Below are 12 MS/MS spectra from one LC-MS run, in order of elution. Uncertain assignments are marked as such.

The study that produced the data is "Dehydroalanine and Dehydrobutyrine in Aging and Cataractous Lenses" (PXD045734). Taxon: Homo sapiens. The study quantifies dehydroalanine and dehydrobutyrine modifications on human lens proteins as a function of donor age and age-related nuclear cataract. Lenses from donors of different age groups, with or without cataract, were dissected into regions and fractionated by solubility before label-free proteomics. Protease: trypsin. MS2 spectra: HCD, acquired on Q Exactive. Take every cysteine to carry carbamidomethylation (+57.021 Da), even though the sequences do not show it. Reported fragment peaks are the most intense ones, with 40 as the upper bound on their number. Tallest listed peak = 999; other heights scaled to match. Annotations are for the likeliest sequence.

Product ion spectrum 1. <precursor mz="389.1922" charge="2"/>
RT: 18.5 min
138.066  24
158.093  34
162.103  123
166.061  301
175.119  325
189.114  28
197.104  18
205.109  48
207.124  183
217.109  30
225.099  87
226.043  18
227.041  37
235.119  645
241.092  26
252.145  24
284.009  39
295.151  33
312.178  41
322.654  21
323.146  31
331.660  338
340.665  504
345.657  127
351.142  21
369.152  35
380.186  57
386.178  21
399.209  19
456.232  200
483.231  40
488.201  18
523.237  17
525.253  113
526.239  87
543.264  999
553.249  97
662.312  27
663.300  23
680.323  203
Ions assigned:
  175.119 y1
  312.178 y2
  399.209 y3
  543.264 y5
  680.323 y6
  340.665 y6 2+
  235.119 b2
  158.093 y1-NH3
  295.151 y2-NH3
  525.253 y5-H2O
  526.239 y5-NH3
  662.312 y6-H2O
  663.300 y6-NH3
  331.660 y6-H2O 2+
  217.109 b2-H2O
  207.124 a2
  380.186 parent-H2O 2+
  197.104 int SH-CO
  225.099 int SH
  369.152 int HGSS
Candidates, best first:
1) PHGSSHR (confidence 75%)

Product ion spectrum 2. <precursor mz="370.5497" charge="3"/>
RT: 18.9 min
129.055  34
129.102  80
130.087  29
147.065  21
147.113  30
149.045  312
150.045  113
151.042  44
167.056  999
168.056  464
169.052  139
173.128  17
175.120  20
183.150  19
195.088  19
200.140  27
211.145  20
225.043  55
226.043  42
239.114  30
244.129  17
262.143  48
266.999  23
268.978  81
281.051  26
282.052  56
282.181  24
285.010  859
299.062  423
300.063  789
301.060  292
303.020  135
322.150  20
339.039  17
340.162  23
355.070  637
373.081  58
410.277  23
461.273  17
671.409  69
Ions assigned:
  147.113 y1
  262.143 y2
  461.273 y4
  671.409 y6
  129.102 y1-H2O
  130.087 y1-NH3
  244.129 y2-H2O
  173.128 a2
Candidates, best first:
1) VTTHPLAKDK (confidence 90%)
Formula: C49H84N14O15
Calculated mass: 1108.6241 Da
Share of listed intensity explained: 5%
Protein: Parkinson disease protein 7 (PARK7, Q99497)

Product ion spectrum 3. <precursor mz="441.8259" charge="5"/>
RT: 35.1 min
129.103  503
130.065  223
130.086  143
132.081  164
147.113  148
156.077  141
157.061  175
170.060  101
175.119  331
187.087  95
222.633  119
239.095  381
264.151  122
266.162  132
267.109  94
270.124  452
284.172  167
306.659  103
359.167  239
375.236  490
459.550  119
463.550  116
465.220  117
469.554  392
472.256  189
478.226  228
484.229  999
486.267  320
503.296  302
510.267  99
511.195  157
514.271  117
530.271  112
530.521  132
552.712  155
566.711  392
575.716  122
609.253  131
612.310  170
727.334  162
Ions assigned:
  147.113 y1
  284.172 y2
  612.310 y5
  306.659 y5 2+
  727.334 y6
  359.167 b3
  472.256 b4
  129.103 y1-H2O
  130.086 y1-NH3
  266.162 y2-H2O
Candidates, best first:
1) SDRLMSFRPIKM[+15.9949]DAQEHK (confidence 45%)
2) SDRLM[+15.9949]SFRPIKMDAQEHK (confidence 45%)
The site of the modification is ambiguous.
Protein: Beta-crystallin B1 (CRYBB1, P53674)

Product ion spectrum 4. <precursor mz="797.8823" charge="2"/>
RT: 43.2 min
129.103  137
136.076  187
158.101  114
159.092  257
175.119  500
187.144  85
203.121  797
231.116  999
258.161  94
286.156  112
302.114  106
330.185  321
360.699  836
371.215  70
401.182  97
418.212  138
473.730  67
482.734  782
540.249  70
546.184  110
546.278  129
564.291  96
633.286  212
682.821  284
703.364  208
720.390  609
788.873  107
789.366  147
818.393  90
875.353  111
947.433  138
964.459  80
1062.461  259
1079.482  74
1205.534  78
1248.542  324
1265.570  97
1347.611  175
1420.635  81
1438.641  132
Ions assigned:
  175.119 y1
  720.390 y6
  360.699 y6 2+
  418.212 y7 2+
  964.459 y8
  482.734 y8 2+
  1079.482 y9
  540.249 y9 2+
  1265.570 y10
  633.286 y10 2+
  682.821 y11 2+
  231.116 b2
  330.185 b3
  875.353 b7
  1420.635 b12
  371.215 y3-NH3
  703.364 y6-NH3
  818.393 y7-NH3
  947.433 y8-NH3
  473.730 y8-H2O 2+
  1062.461 y9-NH3
  1248.542 y10-NH3
  1347.611 y11-NH3
  203.121 a2
  788.873 parent-H2O 2+
  789.366 parent-NH3 2+
  258.161 int VW-CO
  286.156 int VW
  302.114 int WD
  401.182 int VWD
  546.184 int WDED
  159.092 imm W
Candidates, best first:
1) MVVWDEDGFQGRR (confidence 99%)
Formula: C69H103N21O21S
Calculated mass: 1593.7358 Da
Share of listed intensity explained: 90%
Protein: Beta-crystallin A4 (CRYBA4, P53673)

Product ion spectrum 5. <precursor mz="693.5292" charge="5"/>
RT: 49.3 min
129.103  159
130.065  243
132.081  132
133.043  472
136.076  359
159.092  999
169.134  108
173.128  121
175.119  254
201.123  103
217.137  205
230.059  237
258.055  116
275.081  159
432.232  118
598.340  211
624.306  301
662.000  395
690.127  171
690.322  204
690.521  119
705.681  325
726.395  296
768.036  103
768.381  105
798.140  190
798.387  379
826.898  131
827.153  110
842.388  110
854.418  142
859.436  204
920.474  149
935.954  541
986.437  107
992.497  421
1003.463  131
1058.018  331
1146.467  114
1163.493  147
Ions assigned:
  175.119 y1
  598.340 y4
  726.395 y5
  432.232 y6 2+
  920.474 y7
  854.418 y13 2+
  935.954 y14 2+
  624.306 y14 3+
  992.497 y15 2+
  662.000 y15 3+
  1058.018 y16 2+
  705.681 y16 3+
  275.081 b2
  1003.463 b9
  1163.493 b10
  258.055 b2-NH3
  842.388 b7-NH3
  986.437 b9-NH3
  1146.467 b10-NH3
  133.043 a1
  690.127 parent-NH3 5+
  173.128 int SI-CO
  201.123 int SI
  136.076 imm Y
  159.092 imm W
  690.322 parent-NH3 5+ M+1
  690.521 parent-NH3 5+ M+2
Candidates, best first:
1) CNSIRVESGCWMIYERPNYQGHQYFLR (confidence 90%)
Formula: C152H223N45O43S3
Calculated mass: 3462.5809 Da
Share of listed intensity explained: 75%
Protein: Gamma-crystallin B (CRYGB, P07316)

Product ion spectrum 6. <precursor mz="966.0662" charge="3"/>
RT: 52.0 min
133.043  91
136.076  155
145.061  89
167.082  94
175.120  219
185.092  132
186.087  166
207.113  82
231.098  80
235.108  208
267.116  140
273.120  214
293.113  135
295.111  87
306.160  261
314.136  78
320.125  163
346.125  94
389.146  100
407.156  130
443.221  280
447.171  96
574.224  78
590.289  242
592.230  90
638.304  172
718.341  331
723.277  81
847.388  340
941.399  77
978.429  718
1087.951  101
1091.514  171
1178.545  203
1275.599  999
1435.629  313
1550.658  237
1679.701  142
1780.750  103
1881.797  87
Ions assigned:
  175.120 y1
  306.160 y2
  443.221 y3
  590.289 y4
  718.341 y5
  847.388 y6
  978.429 y7
  1091.514 y8
  1178.545 y9
  1275.599 y10
  638.304 y10 2+
  1435.629 y11
  1550.658 y12
  1679.701 y13
  1780.750 y14
  1881.797 y15
  941.399 y15 2+
  320.125 b3
  407.156 b4
  723.277 b7
  389.146 b4-H2O
  574.224 b6-H2O
  145.061 a2
  167.082 int PS-H2O
  185.092 int PS
  186.087 int GQ
  207.113 int FS-CO
  231.098 int ET
  235.108 int FS
  267.116 int MY-CO
  273.120 int SGQ
  293.113 int YE
  295.111 int MY
  346.125 int TED
  447.171 int TTED
  133.043 imm C(cam)
  136.076 imm Y
Candidates, best first:
1) GDFSGQMYETTEDCPSIMEQFHMR (confidence 99%)
Formula: C121H178N32O43S4
Calculated mass: 2895.1608 Da
Share of listed intensity explained: 96%
Protein: Gamma-crystallin S (CRYGS, P22914)

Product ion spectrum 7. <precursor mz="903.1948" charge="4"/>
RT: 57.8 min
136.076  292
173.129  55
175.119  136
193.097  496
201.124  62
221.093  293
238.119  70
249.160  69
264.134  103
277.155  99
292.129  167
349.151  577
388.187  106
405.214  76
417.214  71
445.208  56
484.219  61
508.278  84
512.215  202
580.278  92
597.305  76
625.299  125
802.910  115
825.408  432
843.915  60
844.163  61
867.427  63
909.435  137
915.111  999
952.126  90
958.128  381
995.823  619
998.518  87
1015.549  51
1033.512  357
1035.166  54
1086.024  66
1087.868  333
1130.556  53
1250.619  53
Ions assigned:
  175.119 y1
  1015.549 y8
  508.278 y8 2+
  802.910 y13 2+
  1086.024 y17 2+
  825.408 y19 3+
  915.111 y22 3+
  958.128 y23 3+
  995.823 y24 3+
  1033.512 y25 3+
  1087.868 y26 3+
  1130.556 y27 3+
  221.093 b2
  349.151 b3
  512.215 b4
  625.299 b5
  867.427 b7
  998.518 y8-NH3
  193.097 a2
  484.219 a4
  597.305 a5
  173.129 int SL-CO
  201.124 int SL
  249.160 int YL-CO
  264.134 int YQ-CO
  277.155 int YL
  292.129 int YQ
  405.214 int QYL
  136.076 imm Y
Candidates, best first:
1) GYQYLLEPGDFRHWNEWGAFQPQMQSLRR (confidence 90%)
Formula: C165H233N47O44S
Calculated mass: 3608.7160 Da
Share of listed intensity explained: 88%
Protein: Beta-crystallin B1 (CRYBB1, P53674)

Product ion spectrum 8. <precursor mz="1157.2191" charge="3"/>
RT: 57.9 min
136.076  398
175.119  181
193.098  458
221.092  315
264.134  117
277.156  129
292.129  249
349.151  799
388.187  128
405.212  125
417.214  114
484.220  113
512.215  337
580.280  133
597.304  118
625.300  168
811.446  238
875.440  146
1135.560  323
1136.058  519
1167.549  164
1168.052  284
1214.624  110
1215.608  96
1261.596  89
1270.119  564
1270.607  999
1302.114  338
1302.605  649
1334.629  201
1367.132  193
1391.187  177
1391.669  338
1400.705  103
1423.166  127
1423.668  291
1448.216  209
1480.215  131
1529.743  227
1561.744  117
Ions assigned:
  175.119 y1
  875.440 y7
  1167.549 y18 2+
  1302.114 y21 2+
  1423.166 y23 2+
  221.092 b2
  349.151 b3
  512.215 b4
  625.300 b5
  811.446 y7-CH4SO
  1214.624 y11-CH4SO
  1261.596 y11-NH3
  1400.705 y12-CH4SO
  1529.743 y13-CH4SO
  1135.560 y18-CH4SO 2+
  193.098 a2
  484.220 a4
  597.304 a5
  405.212 int QYL
  136.076 imm Y
  1136.058 y18-CH4SO 2+ M+1
  1168.052 y18 2+ M+1
  1302.605 y21 2+ M+1
  1423.668 y23 2+ M+1
Candidates, best first:
1) GYQYLLEPGDFRHWNEWGAFQPQM[+15.9949]QSLR (confidence 90%)
Formula: C159H221N43O44S
Calculated mass: 3468.6098 Da
Share of listed intensity explained: 63%
Protein: Beta-crystallin B1 (CRYBB1, P53674)

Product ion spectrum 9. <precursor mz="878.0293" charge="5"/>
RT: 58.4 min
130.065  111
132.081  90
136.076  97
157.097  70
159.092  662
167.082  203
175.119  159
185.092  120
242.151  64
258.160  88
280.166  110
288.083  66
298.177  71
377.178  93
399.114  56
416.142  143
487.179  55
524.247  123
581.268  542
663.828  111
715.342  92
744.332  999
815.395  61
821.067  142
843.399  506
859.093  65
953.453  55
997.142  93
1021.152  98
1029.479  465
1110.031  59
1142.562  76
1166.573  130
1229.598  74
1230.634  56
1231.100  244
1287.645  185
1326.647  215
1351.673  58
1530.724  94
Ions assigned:
  175.119 y1
  377.178 y3
  524.247 y4
  581.268 y5
  744.332 y6
  843.399 y7
  1029.479 y8
  1142.562 y9
  1229.598 y10
  1326.647 y11
  663.828 y11 2+
  953.453 b8
  715.342 b12 2+
  1110.031 b20 2+
  1166.573 b21 2+
  1231.100 b22 2+
  821.067 b22 3+
  1287.645 b23 2+
  1351.673 b24 2+
  997.142 b27 3+
  1530.724 b28 2+
  157.097 int PS-CO
  167.082 int PS-H2O
  185.092 int PS
  242.151 int IQ
  280.166 int PSL-H2O
  288.083 int GDD
  298.177 int PSL
  416.142 int QGDD
  136.076 imm Y
  159.092 imm W
Candidates, best first:
1) MDAQEHKISLFEGANFKGNTIEIQGDDAPSLWVYGFSDR (confidence 90%)
Formula: C195H289N51O63S
Calculated mass: 4385.0699 Da
Share of listed intensity explained: 90%
Protein: Beta-crystallin B1 (CRYBB1, P53674)

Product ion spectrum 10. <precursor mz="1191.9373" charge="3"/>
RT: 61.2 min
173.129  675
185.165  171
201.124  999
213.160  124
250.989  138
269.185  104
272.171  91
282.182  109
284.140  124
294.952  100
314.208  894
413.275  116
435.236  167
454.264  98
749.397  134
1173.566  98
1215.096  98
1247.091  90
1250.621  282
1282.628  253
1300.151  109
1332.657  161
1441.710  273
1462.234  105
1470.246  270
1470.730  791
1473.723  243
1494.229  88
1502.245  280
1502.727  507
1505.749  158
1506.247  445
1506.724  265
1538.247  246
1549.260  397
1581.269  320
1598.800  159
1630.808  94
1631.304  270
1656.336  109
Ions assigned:
  272.171 y2
  435.236 y3
  749.397 y6
  1173.566 y19 2+
  1247.091 y20 2+
  1282.628 y21 2+
  1473.723 y24 2+
  1502.245 y25 2+
  1581.269 y27 2+
  1630.808 y28 2+
  201.124 b2
  314.208 b3
  413.275 b4
  1505.749 b27 2+
  1215.096 y20-CH4SO 2+
  1250.621 y21-CH4SO 2+
  1441.710 y24-CH4SO 2+
  1549.260 y27-CH4SO 2+
  1598.800 y28-CH4SO 2+
  173.129 a2
  185.165 int IV-CO
  213.160 int IV
  284.140 int PW
  1506.247 b27 2+ M+1
  1631.304 y28 2+ M+1
Candidates, best first:
1) SIIVSAGPWVAFEQSNFRGEM[+15.9949]FILEKGEYPR (confidence 90%)
Formula: C164H245N41O47S
Calculated mass: 3572.7762 Da
Share of listed intensity explained: 68%
Protein: Beta-crystallin B1 (CRYBB1, P53674)

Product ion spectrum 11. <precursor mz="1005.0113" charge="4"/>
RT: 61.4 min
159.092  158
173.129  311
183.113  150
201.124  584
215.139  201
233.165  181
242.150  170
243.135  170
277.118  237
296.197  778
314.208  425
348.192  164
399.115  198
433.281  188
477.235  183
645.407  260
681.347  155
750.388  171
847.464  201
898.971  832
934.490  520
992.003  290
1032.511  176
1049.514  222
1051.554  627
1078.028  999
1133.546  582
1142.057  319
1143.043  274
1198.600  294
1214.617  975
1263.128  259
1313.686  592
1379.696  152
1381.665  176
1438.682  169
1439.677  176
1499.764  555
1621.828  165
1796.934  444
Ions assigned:
  645.407 y6
  847.464 y8
  1051.554 y10
  1214.617 y11
  1313.686 y12
  1499.764 y13
  750.388 y13 2+
  1796.934 y16
  898.971 y16 2+
  934.490 y17 2+
  992.003 y18 2+
  1049.514 y19 2+
  1078.028 y20 2+
  1142.057 y21 2+
  1198.600 y22 2+
  1263.128 y23 2+
  201.124 b2
  314.208 b3
  1379.696 b13
  1621.828 b15
  1133.546 y21-NH3 2+
  183.113 b2-H2O
  296.197 b3-H2O
  681.347 b13-H2O 2+
  173.129 a2
  215.139 int TI
  242.150 int IQ
  243.135 int IE
  277.118 int FE
  348.192 int SLF
  477.235 int SLFE
  159.092 imm W
Candidates, best first:
1) ISLFEGANFKGNTIEIQGDDAPSLWVYGFSDRVGSVK (confidence 90%)
Formula: C182H274N46O57
Calculated mass: 4015.9956 Da
Share of listed intensity explained: 89%
Protein: Beta-crystallin B1 (CRYBB1, P53674)

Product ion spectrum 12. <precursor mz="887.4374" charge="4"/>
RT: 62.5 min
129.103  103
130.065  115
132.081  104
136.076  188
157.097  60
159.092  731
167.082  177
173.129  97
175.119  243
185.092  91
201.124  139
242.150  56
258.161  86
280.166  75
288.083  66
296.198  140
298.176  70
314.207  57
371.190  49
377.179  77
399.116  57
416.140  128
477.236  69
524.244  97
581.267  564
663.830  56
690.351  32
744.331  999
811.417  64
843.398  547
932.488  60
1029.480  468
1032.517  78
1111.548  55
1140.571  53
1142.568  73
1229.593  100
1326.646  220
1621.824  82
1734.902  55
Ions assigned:
  175.119 y1
  377.179 y3
  524.244 y4
  581.267 y5
  744.331 y6
  843.398 y7
  1029.480 y8
  1142.568 y9
  1229.593 y10
  1326.646 y11
  663.830 y11 2+
  201.124 b2
  314.207 b3
  690.351 b13 2+
  1621.824 b15
  811.417 b15 2+
  1734.902 b16
  296.198 b3-H2O
  173.129 a2
  157.097 int PS-CO
  167.082 int PS-H2O
  185.092 int PS
  242.150 int IQ
  280.166 int PSL-H2O
  288.083 int GDD
  298.176 int PSL
  371.190 int EIQ
  416.140 int QGDD
  477.236 int SLFE
  136.076 imm Y
  159.092 imm W
Candidates, best first:
1) ISLFEGANFKGNTIEIQGDDAPSLWVYGFSDR (confidence 90%)
Formula: C161H236N40O51
Calculated mass: 3545.7103 Da
Share of listed intensity explained: 89%
Protein: Beta-crystallin B1 (CRYBB1, P53674)